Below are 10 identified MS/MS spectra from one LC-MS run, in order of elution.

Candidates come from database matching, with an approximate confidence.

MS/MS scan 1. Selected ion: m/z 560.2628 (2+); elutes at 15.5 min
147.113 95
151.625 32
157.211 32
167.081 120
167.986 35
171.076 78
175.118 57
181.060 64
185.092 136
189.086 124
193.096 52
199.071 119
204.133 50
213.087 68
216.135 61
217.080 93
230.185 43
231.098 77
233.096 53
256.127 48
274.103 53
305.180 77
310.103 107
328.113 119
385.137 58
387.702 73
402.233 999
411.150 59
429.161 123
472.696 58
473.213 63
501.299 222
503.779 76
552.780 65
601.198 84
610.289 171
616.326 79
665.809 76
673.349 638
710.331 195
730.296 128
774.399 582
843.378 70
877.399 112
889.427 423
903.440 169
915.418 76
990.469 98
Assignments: 147.113 = y1 +K; 305.180 = y3 +GT; 402.233 = y4 +P; 501.299 = y5 +V; 616.326 = y6 +D; 673.349 = y7 +G; 774.399 = y8 +T; 387.702 = y8++; 903.440 = y9 +E; 990.469 = y10 +S; 217.080 = b2 +ES; 199.071 = b2-H2O; 328.113 = b3-H2O; 429.161 = b4-H2O; 601.198 = b6-H2O; 189.086 = a2; 213.087 = int. ET-H2O; 231.098 = int. ET; 256.127 = int. PGT; 274.103 = int. TGD
Possible sequences: {"ESETGDVPGTK": 0.99}

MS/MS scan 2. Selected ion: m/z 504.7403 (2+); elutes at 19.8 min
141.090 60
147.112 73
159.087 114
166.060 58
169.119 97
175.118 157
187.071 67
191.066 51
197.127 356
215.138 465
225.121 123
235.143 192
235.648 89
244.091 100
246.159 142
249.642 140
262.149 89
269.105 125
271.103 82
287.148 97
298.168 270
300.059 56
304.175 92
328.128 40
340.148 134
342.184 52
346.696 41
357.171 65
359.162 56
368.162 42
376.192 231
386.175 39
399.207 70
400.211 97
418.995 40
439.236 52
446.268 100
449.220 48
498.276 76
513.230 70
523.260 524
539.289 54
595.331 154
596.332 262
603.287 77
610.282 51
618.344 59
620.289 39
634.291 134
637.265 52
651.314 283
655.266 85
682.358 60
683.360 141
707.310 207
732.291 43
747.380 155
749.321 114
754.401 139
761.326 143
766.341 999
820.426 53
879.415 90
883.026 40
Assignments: 175.118 = y1 +R; 262.149 = y2 +S; 376.192 = y3 +N; 523.260 = y4 +F; 651.314 = y5 +Q; 766.341 = y6 +D; 879.415 = y7 +I; 359.162 = y3-NH3; 634.291 = y5-NH3; 749.321 = y6-NH3; 225.121 = b2-H2O; 340.148 = b3-H2O; 215.138 = a2; 244.091 = int. DQ
Possible sequences: {"EIDQFNSR": 0.99}

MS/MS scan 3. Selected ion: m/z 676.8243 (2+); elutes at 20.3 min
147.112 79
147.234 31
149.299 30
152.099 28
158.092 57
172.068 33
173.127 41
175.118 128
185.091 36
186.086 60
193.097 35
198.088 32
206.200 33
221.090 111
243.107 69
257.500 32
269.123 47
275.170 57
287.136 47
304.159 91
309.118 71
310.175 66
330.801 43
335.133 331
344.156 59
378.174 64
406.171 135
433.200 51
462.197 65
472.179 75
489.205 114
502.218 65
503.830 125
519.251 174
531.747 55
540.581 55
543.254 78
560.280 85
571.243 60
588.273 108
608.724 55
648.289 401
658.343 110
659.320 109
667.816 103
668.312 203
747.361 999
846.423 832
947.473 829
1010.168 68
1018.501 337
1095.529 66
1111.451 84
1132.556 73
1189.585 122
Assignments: 175.118 = y1 +R; 304.159 = y2 +E; 519.251 = y4 +NT; 648.289 = y5 +E; 747.361 = y6 +V; 846.423 = y7 +V; 947.473 = y8 +T; 1018.501 = y9 +A; 1132.556 = y10 +N; 1189.585 = y11 +G; 221.090 = b2 +YG; 335.133 = b3 +N; 406.171 = b4 +A; 158.092 = y1-NH3; 287.136 = y2-NH3; 502.218 = y4-NH3; 489.205 = b5-H2O; 588.273 = b6-H2O; 193.097 = a2; 378.174 = a4; 667.816 = p-H2O++; 668.312 = p-NH3++; 186.086 = int. NA; 243.107 = int. GNA; 344.156 = int. GNAT
Possible sequences: {"YGNATVVENTER": 0.99}

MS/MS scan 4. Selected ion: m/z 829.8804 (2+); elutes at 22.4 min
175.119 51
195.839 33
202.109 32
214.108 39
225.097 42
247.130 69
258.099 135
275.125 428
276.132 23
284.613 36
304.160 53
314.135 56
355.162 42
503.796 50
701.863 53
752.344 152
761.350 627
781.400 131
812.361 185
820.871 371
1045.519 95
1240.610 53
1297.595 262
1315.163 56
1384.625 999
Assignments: 175.119 = y1 +R; 304.160 = y2 +E; 1297.595 = y12; 1384.625 = y13 +S; 761.350 = y14++ +H; 275.125 = b2 +HH; 752.344 = y14-H2O++; 247.130 = a2; 820.871 = p-H2O++; 225.097 = int. HS; 276.132 = int. FQ
Possible sequences: {"HHSGSSSSFQALEER": 0.90}

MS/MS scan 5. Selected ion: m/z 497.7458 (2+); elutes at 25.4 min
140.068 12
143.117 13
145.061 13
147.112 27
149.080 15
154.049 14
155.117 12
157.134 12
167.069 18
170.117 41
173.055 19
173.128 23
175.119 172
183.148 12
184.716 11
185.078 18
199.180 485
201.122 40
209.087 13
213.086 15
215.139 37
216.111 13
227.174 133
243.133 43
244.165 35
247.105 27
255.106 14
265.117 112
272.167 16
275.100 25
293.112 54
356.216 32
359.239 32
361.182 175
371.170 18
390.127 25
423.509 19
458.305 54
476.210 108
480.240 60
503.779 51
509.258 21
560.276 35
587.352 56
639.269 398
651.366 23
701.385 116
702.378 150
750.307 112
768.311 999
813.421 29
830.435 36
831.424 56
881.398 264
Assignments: 175.119 = y1 +R; 361.182 = y3 +AD; 476.210 = y4 +D; 639.269 = y5 +Y; 768.311 = y6 +E; 881.398 = y7 +L; 227.174 = b2 +LL; 356.216 = b3 +E; 750.307 = y6-H2O; 199.180 = a2; 215.139 = int. LE-CO; 243.133 = int. LE; 265.117 = int. EY-CO; 275.100 = int. EY-H2O; 293.112 = int. EY
Possible sequences: {"LLEYDADR": 0.99}

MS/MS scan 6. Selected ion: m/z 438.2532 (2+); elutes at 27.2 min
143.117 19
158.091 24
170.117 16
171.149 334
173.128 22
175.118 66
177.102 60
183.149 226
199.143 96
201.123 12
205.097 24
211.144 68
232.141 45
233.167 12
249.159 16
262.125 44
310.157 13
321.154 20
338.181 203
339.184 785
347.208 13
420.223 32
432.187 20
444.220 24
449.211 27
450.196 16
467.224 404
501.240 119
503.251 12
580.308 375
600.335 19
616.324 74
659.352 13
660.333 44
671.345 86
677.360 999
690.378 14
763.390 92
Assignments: 175.118 = y1 +R; 338.181 = y2 +Y; 467.224 = y3 +E; 580.308 = y4 +I; 677.360 = y5 +P; 339.184 = y5++; 199.143 = b2 +VV; 158.091 = y1-NH3; 321.154 = y2-NH3; 449.211 = y3-H2O; 450.196 = y3-NH3; 659.352 = y5-H2O; 660.333 = y5-NH3; 171.149 = a2; 183.149 = int. PI-CO; 211.144 = int. PI; 503.251 = int. PIEY
Possible sequences: {"VVPIEYR": 0.99}

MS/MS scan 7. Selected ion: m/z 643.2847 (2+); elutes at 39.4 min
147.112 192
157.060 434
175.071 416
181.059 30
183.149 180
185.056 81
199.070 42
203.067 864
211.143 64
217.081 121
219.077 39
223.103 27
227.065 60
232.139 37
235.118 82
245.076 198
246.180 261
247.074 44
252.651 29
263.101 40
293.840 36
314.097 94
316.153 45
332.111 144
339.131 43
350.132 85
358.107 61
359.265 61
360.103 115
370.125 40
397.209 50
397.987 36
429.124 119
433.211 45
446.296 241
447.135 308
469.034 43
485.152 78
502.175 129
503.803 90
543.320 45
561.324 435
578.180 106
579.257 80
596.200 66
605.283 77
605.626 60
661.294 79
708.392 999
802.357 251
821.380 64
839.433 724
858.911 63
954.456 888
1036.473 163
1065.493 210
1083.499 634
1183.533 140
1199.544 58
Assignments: 147.112 = y1 +K; 246.180 = y2 +V; 359.265 = y3 +I; 446.296 = y4 +S; 561.324 = y5 +D; 708.392 = y6 +F; 839.433 = y7 +M; 954.456 = y8 +D; 1083.499 = y9 +E; 203.067 = b2 +SD; 332.111 = b3 +E; 447.135 = b4 +D; 578.180 = b5 +M; 543.320 = y5-H2O; 1065.493 = y9-H2O; 185.056 = b2-H2O; 314.097 = b3-H2O; 429.124 = b4-H2O; 175.071 = a2; 217.081 = int. DE-CO; 227.065 = int. DE-H2O; 245.076 = int. DE; 247.074 = int. DM; 263.101 = int. FD; 350.132 = int. FDS; 360.103 = int. DED
Possible sequences: {"SDEDMFDSIVK": 0.99}
Probable second peptide in the scan: IPIGEPHFSQLESMEGR (3+, m/z 642.98): 211.143 = b2; 232.139 = y2; 579.257 = y5; 821.380 = y7; 1036.473 = y9; 1183.533 = y10

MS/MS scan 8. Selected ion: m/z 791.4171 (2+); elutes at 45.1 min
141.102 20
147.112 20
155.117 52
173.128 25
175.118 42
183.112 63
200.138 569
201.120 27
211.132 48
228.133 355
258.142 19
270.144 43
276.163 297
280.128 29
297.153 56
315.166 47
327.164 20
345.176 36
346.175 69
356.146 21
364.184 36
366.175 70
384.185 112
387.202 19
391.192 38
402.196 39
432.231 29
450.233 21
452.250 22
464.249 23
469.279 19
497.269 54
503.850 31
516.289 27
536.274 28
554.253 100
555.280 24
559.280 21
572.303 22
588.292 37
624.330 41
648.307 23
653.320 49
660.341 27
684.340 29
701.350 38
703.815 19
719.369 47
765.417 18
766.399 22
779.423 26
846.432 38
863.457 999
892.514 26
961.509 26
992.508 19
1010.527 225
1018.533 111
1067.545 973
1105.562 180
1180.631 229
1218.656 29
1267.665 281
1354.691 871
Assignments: 175.118 = y1 +R; 276.163 = y2 +T; 391.192 = y3 +D; 554.253 = y4 +Y; 653.320 = y5 +V; 766.399 = y6 +L; 863.457 = y7 +P; 432.231 = y7++; 1010.527 = y8 +F; 1067.545 = y9 +G; 1180.631 = y10 +L; 1267.665 = y11 +S; 1354.691 = y12 +S; 228.133 = b2 +NI; 315.166 = b3 +S; 402.196 = b4 +S; 572.303 = b6 +LG; 719.369 = b7 +F; 846.432 = y7-NH3; 992.508 = y8-H2O; 297.153 = b3-H2O; 384.185 = b4-H2O; 497.269 = b5-H2O; 555.280 = b6-NH3; 701.350 = b7-H2O; 200.138 = a2; 258.142 = int. SLG; 345.176 = int. SSLG
Possible sequences: {"NISSLGFPLVYDTR": 0.99}
Probable second peptide in the scan: LSYLSGVTIMEAAAR (2+, m/z 791.42): 364.184 = b3; 648.307 = y6; 961.509 = y9; 1018.533 = y10; 1105.562 = y11

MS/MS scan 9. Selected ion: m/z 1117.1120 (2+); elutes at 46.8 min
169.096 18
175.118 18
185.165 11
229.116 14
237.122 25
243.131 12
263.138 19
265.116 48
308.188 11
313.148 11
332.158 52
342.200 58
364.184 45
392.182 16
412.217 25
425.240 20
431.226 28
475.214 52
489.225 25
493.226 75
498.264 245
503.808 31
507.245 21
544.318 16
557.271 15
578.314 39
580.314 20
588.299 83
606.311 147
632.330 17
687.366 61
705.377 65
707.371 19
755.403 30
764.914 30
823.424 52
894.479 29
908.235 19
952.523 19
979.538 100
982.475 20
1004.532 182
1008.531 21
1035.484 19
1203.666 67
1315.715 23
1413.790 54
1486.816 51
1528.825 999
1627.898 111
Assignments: 1004.532 = y9; 1528.825 = y14; 764.914 = y14++; 1627.898 = y15 +V; 265.116 = b2 +TY; 364.184 = b3 +V; 493.226 = b4 +E; 606.311 = b5 +L; 705.377 = b6 +V; 475.214 = b4-H2O; 588.299 = b5-H2O; 687.366 = b6-H2O; 237.122 = a2; 578.314 = a5; 229.116 = int. VE; 243.131 = int. EL; 263.138 = int. YV; 313.148 = int. PTN; 342.200 = int. VEL; 392.182 = int. YVE; 412.217 = int. VPTN
Possible sequences: {"TYVELVPTNVLPENFVSAIK": 0.90}

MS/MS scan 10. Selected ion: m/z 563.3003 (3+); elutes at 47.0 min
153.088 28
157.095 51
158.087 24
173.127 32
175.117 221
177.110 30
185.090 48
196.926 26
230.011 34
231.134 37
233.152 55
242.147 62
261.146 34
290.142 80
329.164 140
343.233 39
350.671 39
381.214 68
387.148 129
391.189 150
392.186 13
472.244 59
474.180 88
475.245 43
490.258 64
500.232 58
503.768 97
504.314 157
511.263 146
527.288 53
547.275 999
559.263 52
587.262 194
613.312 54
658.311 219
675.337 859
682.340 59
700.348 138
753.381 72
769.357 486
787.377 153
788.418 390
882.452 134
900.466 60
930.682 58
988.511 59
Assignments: 175.117 = y1 +R; 290.142 = y2 +D; 391.189 = y3 +T; 490.258 = y4 +V; 547.275 = y5 +G; 675.337 = y6 +Q; 788.418 = y7 +L; 185.090 = b2 +SP; 474.180 = b5 +SSD; 587.262 = b6 +L; 700.348 = b7 +L; 787.377 = b8 +S; 900.466 = b9 +I; 472.244 = y4-H2O; 658.311 = y6-NH3; 329.164 = y6-H2O++; 682.340 = b7-H2O; 882.452 = b9-H2O; 157.095 = a2; 242.147 = int. LQ; 387.148 = int. PSSD; 500.232 = int. PSSDL; 613.312 = int. PSSDLL
Possible sequences: {"SPSSDLLSILQGVTDR": 0.99}

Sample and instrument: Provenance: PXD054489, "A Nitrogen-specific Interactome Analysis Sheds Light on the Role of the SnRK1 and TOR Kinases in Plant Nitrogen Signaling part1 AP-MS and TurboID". Organism of origin: Arabidopsis thaliana. The study maps nitrogen-dependent interactomes of the SnRK1 and TOR kinase complexes in Arabidopsis PSB-D cell suspension cultures. Bait fusions were analysed by GSrhino affinity purification or TurboID proximity labeling, in triplicate, under 48 h nitrogen starvation or after 1 mM KNO3 repletion (15 min or 1 h), with wild-type or GFP-TurboID negative controls. The sample: strain: PSB-D cell culture; material: cell suspension culture cells. Peptides were produced with trypsin as the protease. Measurements were performed with Q Exactive as the instrument.